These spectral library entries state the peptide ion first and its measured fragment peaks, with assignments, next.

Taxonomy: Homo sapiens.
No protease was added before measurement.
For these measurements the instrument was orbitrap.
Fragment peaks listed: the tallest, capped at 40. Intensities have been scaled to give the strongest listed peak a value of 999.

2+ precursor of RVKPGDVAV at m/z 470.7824
70.066; 337 (Imm-P),
72.081; 270 (Imm-V),
84.081; 92 (Imm-K-17),
86.097; 108,
118.086; 82 (y1),
120.081; 43,
129.102; 100,
136.076; 50,
143.118; 42,
157.097; 37,
166.086; 28,
171.113; 36 (y2-18),
189.123; 117 (y2),
199.108; 55,
227.102; 47,
270.109; 55 (internal PGD),
369.177; 28 (internal PGDV),
384.271; 63 (b3),
389.731; 54,
412.245; 96 (b8^2),
412.758; 39,
413.751; 69,
414.247; 76,
421.247; 44,
455.308; 47,
607.366; 48,
635.357; 203 (b6-18),
653.371; 423 (b6),
679.385; 72,
713.483; 92,
724.410; 122,
724.446; 441 (a7),
734.430; 34 (b7-18),
752.440; 256 (b7),
795.486; 391 (a8),
823.473; 29 (b8),
842.527; 39,
923.540; 65,
940.568; 999,
1240.715; 74
Posterior probability: 99%

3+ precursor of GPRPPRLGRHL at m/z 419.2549
104.053; 114,
110.071; 163 (Imm-H),
112.087; 22 (Imm-R-17),
115.087; 27,
120.081; 35,
127.087; 23 (a2),
129.102; 98,
132.102; 27 (y1),
136.075; 123,
149.023; 130,
149.074; 46,
182.081; 22,
183.113; 26,
186.087; 27,
226.117; 26,
269.162; 21 (y2),
319.140; 48,
335.873; 133,
366.225; 43,
413.578; 109 (prec-17^3),
439.229; 38,
482.287; 24 (y4),
498.732; 25,
503.305; 33,
540.321; 23,
552.313; 53,
582.359; 41,
661.390; 28 (b6),
678.325; 21,
771.349; 21,
928.547; 26 (y8-17),
945.571; 250 (y8),
970.569; 46 (b9-17),
987.593; 89 (b9),
1079.633; 62,
1084.650; 41 (y9-17),
1107.636; 43 (b10-17),
1124.654; 97 (b10),
1142.662; 435,
1255.747; 999 (prec)
Posterior probability: 99%

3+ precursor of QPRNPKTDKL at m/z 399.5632
84.043; 116 (Imm-Q-17),
84.081; 487 (Imm-K-17),
86.097; 999 (Imm-L/I),
101.071; 107 (a1),
129.102; 863,
132.102; 301 (y1),
147.112; 75,
226.117; 107 (b2),
226.155; 114 (internal PK),
260.196; 139 (y2),
344.186; 71,
365.196; 71 (b3-17),
382.213; 80 (b3),
387.557; 77,
434.215; 104,
451.240; 143,
461.233; 110,
469.252; 151 (b8^2),
476.272; 104 (y4),
478.258; 75 (b4-18),
479.235; 596 (b4-17),
496.264; 72 (b4),
515.779; 71,
516.284; 106,
524.291; 129 (b9-18^2),
593.313; 141 (b5),
703.398; 298 (b6-18),
704.383; 167 (b6-17),
902.444; 144,
919.473; 599 (b8-18),
920.459; 79 (b8-17),
1047.565; 207 (b9-18),
1048.556; 568 (b9-17),
1065.567; 501 (b9),
1083.590; 144,
1132.660; 117,
1161.640; 460,
1178.658; 547,
1196.674; 456 (prec),
1407.203; 73
Posterior probability: 99%

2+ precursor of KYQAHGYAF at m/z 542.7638
84.045; 62 (Imm-Q-17),
84.081; 779 (Imm-K-17),
86.097; 709,
101.071; 52 (Imm-Q),
110.071; 229 (Imm-H),
120.081; 288 (Imm-F),
129.102; 840,
136.076; 720 (Imm-Y),
165.055; 124,
166.086; 377 (y1),
182.081; 297,
185.165; 331,
193.097; 94,
218.106; 135,
221.092; 96,
237.122; 222 (y2),
310.176; 81,
314.664; 97 (b5^2),
334.661; 89 (b6-17^2),
429.185; 47 (internal AHGY),
446.226; 66,
460.224; 60 (b8^2),
500.224; 77 (internal YQAH),
557.250; 53,
594.266; 117 (y5),
596.248; 95,
611.266; 50,
628.311; 126 (b5),
668.313; 61 (b6-17),
685.336; 700 (b6),
686.350; 74,
720.315; 95,
791.351; 73,
792.342; 50,
803.388; 269,
820.402; 999 (a7),
848.400; 404 (b7),
871.350; 142,
956.419; 96 (y8),
984.442; 46
Posterior probability: 99%